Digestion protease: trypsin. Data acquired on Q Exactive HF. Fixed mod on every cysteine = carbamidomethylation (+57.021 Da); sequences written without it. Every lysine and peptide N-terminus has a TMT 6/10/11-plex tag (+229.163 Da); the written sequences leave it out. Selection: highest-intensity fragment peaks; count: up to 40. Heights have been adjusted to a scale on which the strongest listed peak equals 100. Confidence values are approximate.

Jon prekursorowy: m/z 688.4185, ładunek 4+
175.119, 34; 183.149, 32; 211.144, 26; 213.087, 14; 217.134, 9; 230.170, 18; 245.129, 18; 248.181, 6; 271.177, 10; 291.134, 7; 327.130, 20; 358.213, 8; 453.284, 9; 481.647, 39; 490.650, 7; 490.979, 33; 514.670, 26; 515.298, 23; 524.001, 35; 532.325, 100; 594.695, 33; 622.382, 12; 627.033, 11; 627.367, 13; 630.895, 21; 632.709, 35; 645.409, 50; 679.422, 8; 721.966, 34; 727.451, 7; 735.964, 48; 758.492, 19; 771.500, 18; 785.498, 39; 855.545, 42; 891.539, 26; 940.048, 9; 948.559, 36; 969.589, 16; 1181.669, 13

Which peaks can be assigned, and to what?
175.119: y1+
532.325: y4+
645.409: y5+
758.492: y6+
855.545: y7+
969.589: y8+
1181.669: y10+
630.895: b7++
679.422: b8++
453.284: b8+++
735.964: b9++
490.979: b9+++
785.498: b10++
524.001: b10+++
891.539: b12++
594.695: b12+++
948.559: b13++
632.709: b13+++
271.177: y2-NH3+
515.298: y4-NH3+
622.382: b7-NH3++
727.451: b9-NH3++
940.048: b13-NH3++
183.149: PI-CO internal
211.144: PI internal
213.087: PD internal
217.134: PF-CO internal
245.129: PF internal
327.130: PDN internal
358.213: IPF internal
230.170: tag ion

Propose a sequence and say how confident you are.
IRFEAGKPIVPDNPIIPFIR
Confidence: very strong, 99%

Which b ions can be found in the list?
b7, b8, b9, b10, b12 and b13.

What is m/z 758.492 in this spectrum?
m/z: 758.492 | Ion: y6+ | Description: the last 6 residues (IIPFIR), charge 1+

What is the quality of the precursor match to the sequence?
Calculated m/z: 688.4176; error: +1.3 ppm.

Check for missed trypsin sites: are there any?
The chain stayed uncut after R2, which makes 1.